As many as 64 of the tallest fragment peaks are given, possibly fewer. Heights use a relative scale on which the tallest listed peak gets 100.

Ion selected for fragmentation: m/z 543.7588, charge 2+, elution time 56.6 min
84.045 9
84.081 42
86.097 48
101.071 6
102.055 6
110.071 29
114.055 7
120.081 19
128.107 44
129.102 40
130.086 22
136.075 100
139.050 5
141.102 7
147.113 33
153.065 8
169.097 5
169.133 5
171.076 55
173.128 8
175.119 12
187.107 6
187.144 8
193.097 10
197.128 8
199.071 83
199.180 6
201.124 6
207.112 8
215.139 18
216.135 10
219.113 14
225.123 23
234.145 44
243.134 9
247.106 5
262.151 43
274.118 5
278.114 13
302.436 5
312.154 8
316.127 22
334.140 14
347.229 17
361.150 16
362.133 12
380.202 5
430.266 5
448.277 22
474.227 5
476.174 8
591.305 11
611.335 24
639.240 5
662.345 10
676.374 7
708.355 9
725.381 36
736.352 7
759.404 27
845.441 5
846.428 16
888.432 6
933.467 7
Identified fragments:
ion	m/z
y1	147.113
y2	234.145
y3	347.229
y4	448.277
y5	611.335
y6	725.381
b2	199.071
b3	362.133
b4	476.174
b5	639.240
y1-H2O	129.102
y1-NH3	130.086
y2-H2O	216.135
y4-H2O	430.266
y6-NH3	708.355
a1	114.055
a2	171.076
a3	334.140
int. LS-CO	173.128
int. TL-CO	187.144
int. TL-H2O	197.128
int. LS	201.124
int. TL	215.139
int. YN	278.114
immonium K-NH3	84.081
immonium L/I	86.097
immonium Y	136.075
Sequence: (+26)-DGYNYTLSK
P(correct): 90%
Modifications: an acetaldehyde adduct on the N-terminus
Theoretical neutral mass: 1085.5029 Da
Mass error: +0.1 ppm
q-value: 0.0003
From protein: Protein S100-A11 (S100A11, P31949)
Protein positions: 28-36
Order taken from the database: D1-G2

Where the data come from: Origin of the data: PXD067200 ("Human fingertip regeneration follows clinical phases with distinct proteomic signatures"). Species sampled: Homo sapiens. Recorded for this sample: material: wound fluid; clinical group: fingertip amputation wound; treatment: silicone finger cap. The proteins had been digested by trypsin. The mass spectrometer used for acquisition was Q Exactive HF.